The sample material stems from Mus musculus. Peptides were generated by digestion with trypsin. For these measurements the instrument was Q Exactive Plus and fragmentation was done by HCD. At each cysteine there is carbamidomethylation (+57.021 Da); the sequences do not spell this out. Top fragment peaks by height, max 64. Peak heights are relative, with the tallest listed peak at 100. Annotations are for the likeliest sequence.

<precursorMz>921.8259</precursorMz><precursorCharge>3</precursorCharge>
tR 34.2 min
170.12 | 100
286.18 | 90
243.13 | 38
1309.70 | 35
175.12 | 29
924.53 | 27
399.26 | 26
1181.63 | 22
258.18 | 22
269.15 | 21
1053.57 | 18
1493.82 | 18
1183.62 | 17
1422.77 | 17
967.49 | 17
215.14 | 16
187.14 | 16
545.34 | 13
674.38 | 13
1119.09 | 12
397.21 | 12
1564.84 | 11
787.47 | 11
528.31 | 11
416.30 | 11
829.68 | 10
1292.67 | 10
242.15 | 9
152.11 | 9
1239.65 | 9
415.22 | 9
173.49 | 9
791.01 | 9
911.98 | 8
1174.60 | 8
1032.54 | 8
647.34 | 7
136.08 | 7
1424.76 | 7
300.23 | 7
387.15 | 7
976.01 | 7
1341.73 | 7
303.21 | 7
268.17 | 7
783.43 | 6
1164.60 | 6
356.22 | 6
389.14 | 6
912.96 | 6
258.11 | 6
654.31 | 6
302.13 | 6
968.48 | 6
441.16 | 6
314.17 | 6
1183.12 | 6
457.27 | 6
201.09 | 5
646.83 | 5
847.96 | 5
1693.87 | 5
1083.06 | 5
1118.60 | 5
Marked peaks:
- y1 +R, 175.12
- y2 +K, 303.21
- y3 +L, 416.30
- y4 +E, 545.34
- y5 +E, 674.38
- y6 +L, 787.47
- y7 +H, 924.53
- y8 +E, 1053.57
- y9 +Q, 1181.63
- y10 +Q, 1309.70
- y11 +I, 1422.77
- y12 +A, 1493.82
- y13 +A, 1564.84
- y14 +E, 1693.87
- y15++ +E, 911.98
- y16++ +Q, 976.01
- y17++ +L, 1032.54
- y18++ +T, 1083.06
- y19++ +A, 1118.60
- y20++ +E, 1183.12
- y21++ +L, 1239.65
- b2 +AK(+86.04), 286.18
- b3 +L, 399.26
- b4 +E, 528.31
- b20++, 1174.60
- y9-NH3, 1164.60
- y10-NH3, 1292.67
- y10-NH3++, 646.83
- y16-NH3++, 967.49
- b2-H2O, 268.17
- b2-NH3, 269.15
- a2, 258.18
- int. TL-CO, 187.14
- int. EA, 201.09
- int. TL, 215.14
- int. LQ, 242.15
- int. LE, 243.13
- int. QE, 258.11
- int. EAT, 302.13
- int. LEA, 314.17
- int. QEE, 387.15
- int. LEAT, 415.22
- int. K(+86.04)LE, 457.27
- y10-NH3++ M+1, 647.34
Assignment: AK(+86.04)LEATLQEEAAIQQEHLEELKR (90%)
Monoisotopic mass: 2762.4450 Da | Precursor mass error: +3.9 ppm | Cleavages seen: 21 of 22 | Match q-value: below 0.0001 | Residues whose order the peaks leave open: A1-K2